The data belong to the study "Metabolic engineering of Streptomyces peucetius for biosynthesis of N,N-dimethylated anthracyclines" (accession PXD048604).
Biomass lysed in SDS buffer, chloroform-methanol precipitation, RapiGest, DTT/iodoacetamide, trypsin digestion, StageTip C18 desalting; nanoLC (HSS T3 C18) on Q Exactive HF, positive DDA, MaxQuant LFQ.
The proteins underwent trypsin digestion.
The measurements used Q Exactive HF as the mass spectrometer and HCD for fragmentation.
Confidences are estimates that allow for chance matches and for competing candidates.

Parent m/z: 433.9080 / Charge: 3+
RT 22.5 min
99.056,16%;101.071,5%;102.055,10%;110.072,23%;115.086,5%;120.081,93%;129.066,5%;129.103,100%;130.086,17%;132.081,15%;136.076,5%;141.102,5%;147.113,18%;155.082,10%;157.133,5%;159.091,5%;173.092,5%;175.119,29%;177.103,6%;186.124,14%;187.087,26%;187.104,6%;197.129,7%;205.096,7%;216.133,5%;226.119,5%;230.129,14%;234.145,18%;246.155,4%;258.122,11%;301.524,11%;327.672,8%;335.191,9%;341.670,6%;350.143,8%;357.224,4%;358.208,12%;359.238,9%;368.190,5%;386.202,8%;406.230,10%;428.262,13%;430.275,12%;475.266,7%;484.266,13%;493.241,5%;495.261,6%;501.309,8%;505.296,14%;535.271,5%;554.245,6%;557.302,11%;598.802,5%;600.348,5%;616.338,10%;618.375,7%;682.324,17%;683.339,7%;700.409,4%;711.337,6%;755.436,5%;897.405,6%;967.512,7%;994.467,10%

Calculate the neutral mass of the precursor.
That works out to 1298.702 Da: (m/z − 1.00728) × 3.

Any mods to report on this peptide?
Nope.

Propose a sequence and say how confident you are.
FGKPDHIVATSK
Conf.: 99%

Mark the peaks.
129.103: y1-H2O
120.081: Imm-F
187.087: b2-H2O
110.072: Imm-H
234.145: y2
147.113: y1
130.086: y1-NH3
682.324: b6
505.296: y5
186.124: int(GK)
484.266: y9 2+
406.230: y4
155.082: int(AT-H2O)
335.191: y3
350.143: int(PDH)
967.512: y9
205.096: b2
618.375: y6
475.266: y9-H2O 2+
341.670: b6 2+
177.103: a2
216.133: y2-H2O
755.436: y7
173.092: int(AT)

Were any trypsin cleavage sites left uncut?
The peptide contains none.

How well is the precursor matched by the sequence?
Referenced to the computed m/z of 433.9067, the error is +3.0 ppm.

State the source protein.
Ppx/GppA family phosphatase (OGH68_20655, A0ABY6ICQ5), residues 200 to 211.

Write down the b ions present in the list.
b2 and b6.